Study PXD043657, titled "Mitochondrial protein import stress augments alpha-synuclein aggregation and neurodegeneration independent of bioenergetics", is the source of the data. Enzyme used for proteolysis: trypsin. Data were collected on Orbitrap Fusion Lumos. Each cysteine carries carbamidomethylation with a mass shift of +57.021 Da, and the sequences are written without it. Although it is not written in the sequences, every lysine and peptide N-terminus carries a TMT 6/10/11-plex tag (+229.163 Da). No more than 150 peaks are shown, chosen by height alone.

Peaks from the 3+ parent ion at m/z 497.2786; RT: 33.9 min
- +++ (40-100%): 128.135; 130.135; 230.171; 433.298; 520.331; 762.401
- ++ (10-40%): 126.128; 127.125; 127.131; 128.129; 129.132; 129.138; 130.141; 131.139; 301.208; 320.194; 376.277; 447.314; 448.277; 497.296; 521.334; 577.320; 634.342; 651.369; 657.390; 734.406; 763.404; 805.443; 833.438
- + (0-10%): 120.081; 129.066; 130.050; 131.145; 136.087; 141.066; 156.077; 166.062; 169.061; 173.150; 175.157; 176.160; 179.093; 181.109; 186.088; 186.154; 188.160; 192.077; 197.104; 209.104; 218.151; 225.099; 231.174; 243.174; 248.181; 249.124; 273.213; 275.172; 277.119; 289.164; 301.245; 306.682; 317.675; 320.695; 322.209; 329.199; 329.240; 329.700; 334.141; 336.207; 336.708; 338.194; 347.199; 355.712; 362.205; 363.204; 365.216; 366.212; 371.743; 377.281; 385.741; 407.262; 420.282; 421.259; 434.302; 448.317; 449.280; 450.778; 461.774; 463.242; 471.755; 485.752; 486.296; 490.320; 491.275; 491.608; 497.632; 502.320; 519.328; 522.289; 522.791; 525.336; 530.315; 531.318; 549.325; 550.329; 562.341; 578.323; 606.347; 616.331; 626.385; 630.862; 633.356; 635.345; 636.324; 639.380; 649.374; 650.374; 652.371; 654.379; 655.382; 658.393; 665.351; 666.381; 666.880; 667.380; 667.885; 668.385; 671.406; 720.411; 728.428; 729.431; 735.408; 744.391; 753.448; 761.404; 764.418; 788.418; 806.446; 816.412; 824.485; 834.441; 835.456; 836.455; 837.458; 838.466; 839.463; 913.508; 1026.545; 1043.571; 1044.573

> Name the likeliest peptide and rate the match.
AFEGQAHSGK (very strong)

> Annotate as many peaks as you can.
[(376.277, "y1"), (433.298, "y2"), (520.331, "y3"), (657.390, "y4"), (329.199, "y4^2+"), (728.428, "y5"), (913.508, "y7"), (301.208, "b1"), (448.277, "b2"), (577.320, "b3"), (634.342, "b4"), (762.401, "b5"), (833.438, "b6"), (485.752, "b7^2+"), (502.320, "y3-H2O"), (639.380, "y4-H2O"), (320.194, "y4-H2O^2+"), (355.712, "y5-H2O^2+"), (839.463, "y6-NH3"), (616.331, "b4-H2O"), (744.391, "b5-H2O"), (816.412, "b6-NH3"), (273.213, "a1"), (420.282, "a2"), (549.325, "a3"), (606.347, "a4"), (734.406, "a5"), (805.443, "a6"), (491.275, "precursor-H2O^3+"), (181.109, "internal-AH-CO"), (186.088, "internal-GQ"), (197.104, "internal-HS-CO"), (209.104, "internal-AH"), (225.099, "internal-HS"), (249.124, "internal-FE-CO"), (277.119, "internal-FE"), (334.141, "internal-FEG"), (120.081, "imm. F"), (230.171, "whole tag"), (126.128, "tag reporter"), (127.125, "tag reporter"), (127.131, "tag reporter"), (128.129, "tag reporter"), (128.135, "tag reporter"), (129.132, "tag reporter"), (129.138, "tag reporter"), (130.135, "tag reporter"), (130.141, "tag reporter"), (131.139, "tag reporter"), (131.145, "tag reporter"), (231.174, "whole tag isotope"), (320.695, "y4-H2O^2+ isotope"), (329.700, "y4^2+ isotope"), (377.281, "y1 isotope"), (434.302, "y2 isotope"), (449.280, "b2 isotope"), (491.608, "precursor-H2O^3+ isotope"), (521.334, "y3 isotope"), (550.329, "a3 isotope"), (578.323, "b3 isotope"), (635.345, "b4 isotope"), (658.393, "y4 isotope"), (729.431, "y5 isotope"), (735.408, "a5 isotope"), (763.404, "b5 isotope"), (806.446, "a6 isotope"), (834.441, "b6 isotope")]
Probably mixed in: VRGEVASDAK/3 at m/z 497.30, with y2 447.314, y3 562.341, y4 649.374, b4 671.406, y5 720.411, b8 1043.571